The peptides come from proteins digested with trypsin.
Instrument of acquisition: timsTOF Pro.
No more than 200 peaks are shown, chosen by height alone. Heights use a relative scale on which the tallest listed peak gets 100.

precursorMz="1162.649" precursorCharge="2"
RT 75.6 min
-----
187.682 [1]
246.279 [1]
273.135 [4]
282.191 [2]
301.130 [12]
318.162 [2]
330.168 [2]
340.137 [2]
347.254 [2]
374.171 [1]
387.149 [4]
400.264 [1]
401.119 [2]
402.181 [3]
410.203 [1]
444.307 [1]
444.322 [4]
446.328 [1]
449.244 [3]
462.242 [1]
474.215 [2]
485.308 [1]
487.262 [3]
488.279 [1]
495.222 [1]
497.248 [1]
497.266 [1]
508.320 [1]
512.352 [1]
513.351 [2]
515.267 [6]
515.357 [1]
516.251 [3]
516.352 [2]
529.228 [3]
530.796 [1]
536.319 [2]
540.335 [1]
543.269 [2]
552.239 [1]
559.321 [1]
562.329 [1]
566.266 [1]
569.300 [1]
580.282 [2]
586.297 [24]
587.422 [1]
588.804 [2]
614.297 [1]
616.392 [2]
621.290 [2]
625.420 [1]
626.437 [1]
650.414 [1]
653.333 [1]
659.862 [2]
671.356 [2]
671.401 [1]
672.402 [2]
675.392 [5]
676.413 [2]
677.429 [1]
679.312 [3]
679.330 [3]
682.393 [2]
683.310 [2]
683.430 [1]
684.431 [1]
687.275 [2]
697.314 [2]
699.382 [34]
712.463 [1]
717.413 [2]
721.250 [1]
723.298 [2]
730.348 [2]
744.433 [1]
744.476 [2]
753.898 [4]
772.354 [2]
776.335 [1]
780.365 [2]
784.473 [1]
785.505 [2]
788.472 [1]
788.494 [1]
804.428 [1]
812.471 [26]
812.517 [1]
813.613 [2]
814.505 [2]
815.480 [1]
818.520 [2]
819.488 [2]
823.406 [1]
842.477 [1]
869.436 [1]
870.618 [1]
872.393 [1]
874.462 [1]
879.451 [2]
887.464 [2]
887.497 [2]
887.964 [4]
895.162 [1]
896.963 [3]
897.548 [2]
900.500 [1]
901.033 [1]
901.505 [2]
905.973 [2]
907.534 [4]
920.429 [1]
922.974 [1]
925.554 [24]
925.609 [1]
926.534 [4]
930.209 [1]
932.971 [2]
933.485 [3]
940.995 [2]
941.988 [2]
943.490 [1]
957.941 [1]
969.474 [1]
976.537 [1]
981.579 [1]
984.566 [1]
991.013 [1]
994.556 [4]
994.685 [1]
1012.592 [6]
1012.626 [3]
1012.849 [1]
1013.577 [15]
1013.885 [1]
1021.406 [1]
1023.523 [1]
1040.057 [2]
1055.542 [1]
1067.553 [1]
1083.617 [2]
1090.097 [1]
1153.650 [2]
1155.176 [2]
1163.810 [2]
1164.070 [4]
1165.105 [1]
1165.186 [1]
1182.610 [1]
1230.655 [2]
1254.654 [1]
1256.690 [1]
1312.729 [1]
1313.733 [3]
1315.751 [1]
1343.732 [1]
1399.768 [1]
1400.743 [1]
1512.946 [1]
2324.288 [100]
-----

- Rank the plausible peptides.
  HYTLALLLSPFSYTTTAVVVK [99%]

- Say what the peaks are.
  2324.288  precursor
699.382  b6
812.471  b7
586.297  b5
925.554  b8
301.130  b2
1012.592  b9
515.267  b4
273.135  a2
907.534  b8-H2O
753.898  b13++
444.322  y4
994.556  b9-H2O
402.181  b3
1153.650  precursor-H2O++
616.392  y6
1040.057  b19++
940.995  b17++
1343.732  b12
804.428  b14++
495.222  int PFSY
497.248  b4-H2O
1256.690  b11
1399.768  y13
784.473  a7
1315.751  a12
1312.729  y12
515.357  y5
981.579  y9

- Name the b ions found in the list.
  b2, b3, b4, b5, b6, b7, b8, b9, b11, b12, b13, b14, b17 and b19.